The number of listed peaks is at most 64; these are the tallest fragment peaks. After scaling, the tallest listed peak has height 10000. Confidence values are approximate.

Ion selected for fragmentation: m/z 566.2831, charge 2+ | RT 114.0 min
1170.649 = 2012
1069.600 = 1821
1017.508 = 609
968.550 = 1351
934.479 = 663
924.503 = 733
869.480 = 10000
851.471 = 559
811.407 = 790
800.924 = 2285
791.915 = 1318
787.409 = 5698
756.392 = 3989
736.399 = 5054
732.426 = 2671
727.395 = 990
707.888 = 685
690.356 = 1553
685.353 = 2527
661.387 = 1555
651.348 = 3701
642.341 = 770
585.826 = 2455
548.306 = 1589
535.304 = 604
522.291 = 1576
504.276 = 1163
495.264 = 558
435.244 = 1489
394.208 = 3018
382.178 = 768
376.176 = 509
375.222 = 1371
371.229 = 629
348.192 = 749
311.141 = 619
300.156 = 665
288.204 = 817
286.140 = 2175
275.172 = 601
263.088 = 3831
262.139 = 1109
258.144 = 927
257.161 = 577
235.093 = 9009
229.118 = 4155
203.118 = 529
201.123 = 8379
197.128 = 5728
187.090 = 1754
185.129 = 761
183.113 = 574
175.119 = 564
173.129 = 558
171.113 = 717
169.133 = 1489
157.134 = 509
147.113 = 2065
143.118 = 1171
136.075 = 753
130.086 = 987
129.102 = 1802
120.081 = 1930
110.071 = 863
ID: C[Methylthio]LLAYFLDK
Certainty: very high, 99%
Lower-ranked matches: none
Modifications: methylthio (MMTS) blocking on C1; Monoisotopic mass: 1130.5504 Da; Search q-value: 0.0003
Labelled peaks:
147.11 → y1
262.14 → y2
375.22 → y3
522.29 → y4
685.35 → y5
756.39 → y6
869.48 → y7
435.24 → y7++
263.09 → b2
376.18 → b3
129.10 → y1-H2O
130.09 → y1-NH3
504.28 → y4-H2O
851.47 → y7-H2O
235.09 → a2
348.19 → int. LAY
382.18 → int. AYF
120.08 → imm. F
136.08 → imm. Y

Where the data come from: Derived from Rattus norvegicus. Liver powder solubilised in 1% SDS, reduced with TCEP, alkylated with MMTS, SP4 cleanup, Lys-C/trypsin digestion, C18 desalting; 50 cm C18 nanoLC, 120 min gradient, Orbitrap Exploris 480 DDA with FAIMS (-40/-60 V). Sample details: strain: BXH6 recombinant inbred; material: liver; genotype: Tuft1 nonsense mutant. Enzyme: trypsin. Data were collected with HCD fragmentation on Orbitrap Exploris 480.